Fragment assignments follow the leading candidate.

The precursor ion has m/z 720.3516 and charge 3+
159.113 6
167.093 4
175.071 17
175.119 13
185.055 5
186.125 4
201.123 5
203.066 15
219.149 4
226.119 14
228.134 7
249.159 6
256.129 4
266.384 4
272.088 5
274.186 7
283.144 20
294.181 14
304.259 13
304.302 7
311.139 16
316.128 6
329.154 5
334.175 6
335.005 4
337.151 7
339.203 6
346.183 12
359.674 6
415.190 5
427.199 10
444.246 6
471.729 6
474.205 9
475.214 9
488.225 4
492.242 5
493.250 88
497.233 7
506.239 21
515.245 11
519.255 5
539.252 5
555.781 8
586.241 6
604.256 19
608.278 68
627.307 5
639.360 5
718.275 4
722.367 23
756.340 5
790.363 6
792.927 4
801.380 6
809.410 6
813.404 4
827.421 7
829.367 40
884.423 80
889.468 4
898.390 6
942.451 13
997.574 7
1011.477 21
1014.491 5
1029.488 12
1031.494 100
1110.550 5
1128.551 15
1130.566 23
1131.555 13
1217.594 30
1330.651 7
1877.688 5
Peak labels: 175.071 is a2, 175.119 is y1, 185.055 is b2-H2O, 186.125 is int GK, 201.123 is int IS, 203.066 is b2, 226.119 is int PQ, 272.088 is b3-H2O, 283.144 is int FY-CO, 311.139 is int FY, 329.154 is y3-NH3, 334.175 is int SVF, 339.203 is int PQI, 346.183 is y3, 415.190 is b8 2+, 471.729 is b9 2+, 475.214 is b5, 493.250 is y4, 506.239 is b10-H2O 2+, 515.245 is b10 2+, 539.252 is int FYID, 586.241 is b6-H2O, 604.256 is b6, 608.278 is y5, 829.367 is b8, 884.423 is y7, 942.451 is b9, 1011.477 is b10-H2O, 1029.488 is b10, 1031.494 is y8, 1110.550 is b11-H2O, 1128.551 is b11, 1130.566 is y9, 1217.594 is y10
Interpretation: DSSGKEPQISVFYIDFGNR [99%]
PTMs: none
Formula: C96H143N25O32
Theoretical neutral mass: 2158.0331 Da
Precursor mass error: -0.1 ppm
Cleavages seen: 12 of 18
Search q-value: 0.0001
Protein's organism: Toxoplasma gondii

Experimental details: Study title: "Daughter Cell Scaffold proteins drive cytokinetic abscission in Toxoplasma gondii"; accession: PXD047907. Organism: Toxoplasma gondii GT1. Experimental condition: material: tachyzoites. The digesting enzyme was trypsin. The instrument was Q Exactive.